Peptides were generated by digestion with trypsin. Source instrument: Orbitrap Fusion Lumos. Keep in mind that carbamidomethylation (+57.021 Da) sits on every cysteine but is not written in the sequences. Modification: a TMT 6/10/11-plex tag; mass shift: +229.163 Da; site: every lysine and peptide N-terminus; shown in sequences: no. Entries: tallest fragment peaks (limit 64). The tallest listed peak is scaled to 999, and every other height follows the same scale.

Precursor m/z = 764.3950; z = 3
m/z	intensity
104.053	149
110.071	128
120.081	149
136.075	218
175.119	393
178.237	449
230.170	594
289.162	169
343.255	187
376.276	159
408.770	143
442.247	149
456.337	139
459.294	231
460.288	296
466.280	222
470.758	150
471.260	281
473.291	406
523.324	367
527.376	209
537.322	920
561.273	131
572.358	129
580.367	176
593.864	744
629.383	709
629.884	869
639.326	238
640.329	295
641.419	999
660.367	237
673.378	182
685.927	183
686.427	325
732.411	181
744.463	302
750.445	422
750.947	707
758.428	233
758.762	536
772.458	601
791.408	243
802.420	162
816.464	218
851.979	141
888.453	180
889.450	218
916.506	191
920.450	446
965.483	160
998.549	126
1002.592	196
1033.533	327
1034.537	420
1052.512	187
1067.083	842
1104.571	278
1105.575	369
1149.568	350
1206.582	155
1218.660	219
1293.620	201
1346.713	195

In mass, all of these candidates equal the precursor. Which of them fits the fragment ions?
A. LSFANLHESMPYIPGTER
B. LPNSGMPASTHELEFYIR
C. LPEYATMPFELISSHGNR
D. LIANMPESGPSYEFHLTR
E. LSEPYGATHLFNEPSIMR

D, i.e. LIANMPESGPSYEFHLTR. b and y ions matched to peaks: 2 for A, 2 for B, 5 for C, 14 for D and 2 for E.

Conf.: 0.99
Labelled peaks: 175.119 y(1) +R; 673.378 y(5); 802.420 y(6) +E; 965.483 y(7) +Y; 1052.512 y(8) +S; 1149.568 y(9) +P; 1206.582 y(10) +G; 1293.620 y(11) +S; 343.255 b(1) +L; 456.337 b(2) +I; 527.376 b(3) +A; 641.419 b(4) +N; 772.458 b(5) +M; 998.549 b(7) +PE; 744.463 a(5); 104.053 imm. M; 110.071 imm. H; 120.081 imm. F; 136.075 imm. Y; 230.170 whole tag